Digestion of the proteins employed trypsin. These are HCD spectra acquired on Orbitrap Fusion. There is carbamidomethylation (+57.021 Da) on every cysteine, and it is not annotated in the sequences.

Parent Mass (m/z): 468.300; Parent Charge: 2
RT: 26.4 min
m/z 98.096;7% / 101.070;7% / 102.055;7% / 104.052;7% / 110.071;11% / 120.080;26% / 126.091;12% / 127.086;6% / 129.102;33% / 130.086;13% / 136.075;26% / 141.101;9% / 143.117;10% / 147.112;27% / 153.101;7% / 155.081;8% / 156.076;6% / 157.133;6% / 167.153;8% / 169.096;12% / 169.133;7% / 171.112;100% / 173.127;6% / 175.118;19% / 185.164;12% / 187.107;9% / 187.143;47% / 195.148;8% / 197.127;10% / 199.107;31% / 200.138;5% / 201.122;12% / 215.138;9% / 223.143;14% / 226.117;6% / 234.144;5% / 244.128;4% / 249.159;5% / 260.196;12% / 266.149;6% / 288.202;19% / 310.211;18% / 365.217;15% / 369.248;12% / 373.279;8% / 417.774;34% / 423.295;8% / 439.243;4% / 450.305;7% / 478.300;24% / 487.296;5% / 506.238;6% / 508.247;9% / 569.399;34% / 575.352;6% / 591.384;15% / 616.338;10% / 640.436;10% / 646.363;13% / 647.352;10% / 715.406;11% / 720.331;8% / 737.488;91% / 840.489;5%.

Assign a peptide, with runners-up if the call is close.
TPPAPVLIK, near certain

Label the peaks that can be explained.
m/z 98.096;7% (unknown) / 101.070;7% (unknown) / 102.055;7% (unknown) / 104.052;7% (unknown) / 110.071;11% (unknown) / 120.080;26% (unknown) / 126.091;12% (unknown) / 127.086;6% (unknown) / 129.102;33% (y1-H2O) / 130.086;13% (y1-NH3) / 136.075;26% (unknown) / 141.101;9% (unknown) / 143.117;10% (unknown) / 147.112;27% (y1) / 153.101;7% (unknown) / 155.081;8% (unknown) / 156.076;6% (unknown) / 157.133;6% (unknown) / 167.153;8% (unknown) / 169.096;12% (unknown) / 169.133;7% (unknown) / 171.112;100% (a2) / 173.127;6% (unknown) / 175.118;19% (unknown) / 185.164;12% (unknown) / 187.107;9% (unknown) / 187.143;47% (unknown) / 195.148;8% (unknown) / 197.127;10% (unknown) / 199.107;31% (b2) / 200.138;5% (unknown) / 201.122;12% (unknown) / 215.138;9% (unknown) / 223.143;14% (unknown) / 226.117;6% (unknown) / 234.144;5% (unknown) / 244.128;4% (unknown) / 249.159;5% (unknown) / 260.196;12% (y2) / 266.149;6% (PPA internal) / 288.202;19% (unknown) / 310.211;18% (PVL internal) / 365.217;15% (PAPV internal) / 369.248;12% (y7^2+) / 373.279;8% (y3) / 417.774;34% (y8^2+) / 423.295;8% (PVLI internal) / 439.243;4% (unknown) / 450.305;7% (unknown) / 478.300;24% (PAPVL internal) / 487.296;5% (unknown) / 506.238;6% (unknown) / 508.247;9% (unknown) / 569.399;34% (y5) / 575.352;6% (PPAPVL internal) / 591.384;15% (PAPVLI internal) / 616.338;10% (unknown) / 640.436;10% (y6) / 646.363;13% (unknown) / 647.352;10% (unknown) / 715.406;11% (unknown) / 720.331;8% (unknown) / 737.488;91% (y7) / 840.489;5% (unknown).

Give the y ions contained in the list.
y1, y2, y3, y5, y6, y7 and y8.

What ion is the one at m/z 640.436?
The peak at m/z 640.436 is assigned to y6, which represents the last 6 residues (APVLIK), charge 1+.

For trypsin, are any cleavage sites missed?
None present.

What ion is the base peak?
The peak at m/z 171.112 belongs to a2, i.e. the first 2 residues (TP), charge 1+, minus CO.